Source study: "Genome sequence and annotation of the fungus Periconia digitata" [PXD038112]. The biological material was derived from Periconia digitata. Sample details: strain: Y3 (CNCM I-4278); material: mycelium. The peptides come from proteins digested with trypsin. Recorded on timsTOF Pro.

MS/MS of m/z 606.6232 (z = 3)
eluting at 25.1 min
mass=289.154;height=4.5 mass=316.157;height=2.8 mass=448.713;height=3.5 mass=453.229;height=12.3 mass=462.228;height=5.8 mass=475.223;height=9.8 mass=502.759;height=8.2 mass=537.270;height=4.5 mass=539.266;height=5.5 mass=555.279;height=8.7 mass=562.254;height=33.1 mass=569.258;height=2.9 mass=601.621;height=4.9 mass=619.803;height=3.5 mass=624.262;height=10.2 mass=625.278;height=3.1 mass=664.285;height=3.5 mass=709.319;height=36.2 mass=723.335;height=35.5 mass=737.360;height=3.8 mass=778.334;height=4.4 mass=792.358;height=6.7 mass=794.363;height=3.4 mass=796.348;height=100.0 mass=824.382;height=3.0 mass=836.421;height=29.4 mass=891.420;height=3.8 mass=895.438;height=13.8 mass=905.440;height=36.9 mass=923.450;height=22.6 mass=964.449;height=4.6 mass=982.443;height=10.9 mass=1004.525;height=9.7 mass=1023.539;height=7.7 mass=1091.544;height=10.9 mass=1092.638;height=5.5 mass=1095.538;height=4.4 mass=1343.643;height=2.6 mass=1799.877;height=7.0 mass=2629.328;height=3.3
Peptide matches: {"VGHTNDVLSVSFSADNR": "99%"}
Monoisotopic mass: 1816.8704 Da
Explained intensity: 83%
Bonds covered: 9 of 16
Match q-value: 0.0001
Cleavage: one end was not made by the enzyme
Fragment ions:
289.154: y2
453.229: b9-H2O++
462.228: b9++
475.223: y4
502.759: b10-H2O++
539.266: y10-H2O++
555.279: b11++
562.254: y5
619.803: b12-H2O++
624.262: b6
709.319: y6
723.335: b7
778.334: y7-H2O
796.348: y7
836.421: b8
905.440: b9-H2O
923.450: b9
964.449: y9-H2O
982.443: y9
1004.525: b10-H2O
1091.544: b11-H2O
1095.538: y10
1343.643: b13